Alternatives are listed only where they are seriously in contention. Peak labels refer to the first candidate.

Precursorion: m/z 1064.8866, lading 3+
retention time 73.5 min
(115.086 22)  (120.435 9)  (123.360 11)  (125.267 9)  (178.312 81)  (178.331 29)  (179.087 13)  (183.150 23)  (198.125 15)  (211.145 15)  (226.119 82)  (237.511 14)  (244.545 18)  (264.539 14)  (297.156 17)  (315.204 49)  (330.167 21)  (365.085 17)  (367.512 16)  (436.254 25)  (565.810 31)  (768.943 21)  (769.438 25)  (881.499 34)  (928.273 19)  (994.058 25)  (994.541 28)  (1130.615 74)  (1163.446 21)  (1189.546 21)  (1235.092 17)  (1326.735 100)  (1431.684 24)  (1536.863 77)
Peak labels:
315.204: y(3) +PAK
1130.615: y(12)
565.810: y(12)^2+
1326.735: y(14) +PV
1536.863: y(16) +PL
768.943: y(16)^2+
881.499: y(18)^2+ +PQ
994.058: y(20)^2+ +PQ
330.167: b(3) +TLD
1431.684: b(14)
1189.546: b(12)-NH3
183.150: internal PL-CO
198.125: internal PQ-CO
211.145: internal PL
226.119: internal PQ
297.156: internal PAQ
769.438: y(16)^2+ isotope
Suggested sequence: TLDFPAQSASSTPQPQPLPVPTASTSSAIPAK
Assignment confidence: 0.60
Other possibilities: something unlisted, probability 0.40

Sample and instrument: The study covers Yarrowia lipolytica and Rhodotorula toruloides. Sample details: strain: IFO0880; material: cells; method: label-free data-dependent acquisition, Orbitrap Fusion Lumos. The proteins had been digested by trypsin. The technique used to fragment the peptides was HCD.